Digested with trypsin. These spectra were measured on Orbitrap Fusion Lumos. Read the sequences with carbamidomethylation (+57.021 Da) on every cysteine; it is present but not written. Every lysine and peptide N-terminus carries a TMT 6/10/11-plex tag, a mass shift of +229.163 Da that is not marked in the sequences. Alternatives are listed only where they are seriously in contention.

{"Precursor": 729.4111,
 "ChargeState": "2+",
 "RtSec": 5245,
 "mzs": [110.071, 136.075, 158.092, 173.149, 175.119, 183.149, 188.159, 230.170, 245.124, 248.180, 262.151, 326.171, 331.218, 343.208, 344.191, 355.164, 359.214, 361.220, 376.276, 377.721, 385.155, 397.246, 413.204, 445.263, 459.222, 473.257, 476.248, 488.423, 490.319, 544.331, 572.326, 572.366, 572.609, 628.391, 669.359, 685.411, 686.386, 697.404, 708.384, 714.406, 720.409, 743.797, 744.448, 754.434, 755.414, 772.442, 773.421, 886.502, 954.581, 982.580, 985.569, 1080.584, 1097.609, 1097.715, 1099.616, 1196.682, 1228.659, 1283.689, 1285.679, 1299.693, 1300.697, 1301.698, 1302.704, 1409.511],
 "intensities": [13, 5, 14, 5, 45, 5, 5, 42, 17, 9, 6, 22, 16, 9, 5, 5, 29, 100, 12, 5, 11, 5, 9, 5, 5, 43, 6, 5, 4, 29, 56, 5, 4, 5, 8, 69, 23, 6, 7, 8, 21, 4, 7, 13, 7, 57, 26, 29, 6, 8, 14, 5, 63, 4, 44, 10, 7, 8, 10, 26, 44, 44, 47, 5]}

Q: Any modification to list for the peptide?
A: No, none.

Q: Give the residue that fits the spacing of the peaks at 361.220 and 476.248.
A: A residue mass of 115.027, that of aspartate (D), matches the observed gap of 115.028.

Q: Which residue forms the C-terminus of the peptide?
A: Arginine, R.

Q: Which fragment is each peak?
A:
175.119  y1+ +R
262.151  y2+ +S
361.220  y3+ +V
476.248  y4+ +D
686.386  y6+ +PL
773.421  y7+ +S
886.502  y8+ +I
985.569  y9+ +V
1099.616  y10+ +N
359.214  b1+ +E
473.257  b2+ +N
572.326  b3+ +V
685.411  b4+ +I
772.442  b5+ +S
982.580  b7+ +PL
1097.609  b8+ +D
1196.682  b9+ +V
158.092  y1-NH3+
245.124  y2-NH3+
343.208  y3-H2O+
344.191  y3-NH3+
459.222  y4-NH3+
669.359  y6-NH3+
754.434  b5-H2O+
755.414  b5-NH3+
1080.584  b8-NH3+
331.218  a1+
445.263  a2+
544.331  a3+
744.448  a5+
954.581  a7+
720.409  precursor-H2O++
326.171  PLD internal
397.246  VISP internal
413.204  SPLD internal
230.170  intact tag

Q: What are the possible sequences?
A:
- ENVISPLDVSR | confident, 99%

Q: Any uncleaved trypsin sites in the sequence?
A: None were missed.

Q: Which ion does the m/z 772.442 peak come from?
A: m/z 772.442 represents b5+, namely the first 5 residues (ENVIS), charge 1+.

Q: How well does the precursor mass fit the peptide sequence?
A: That is an error of -0.8 ppm, since the calculated m/z is 729.4117.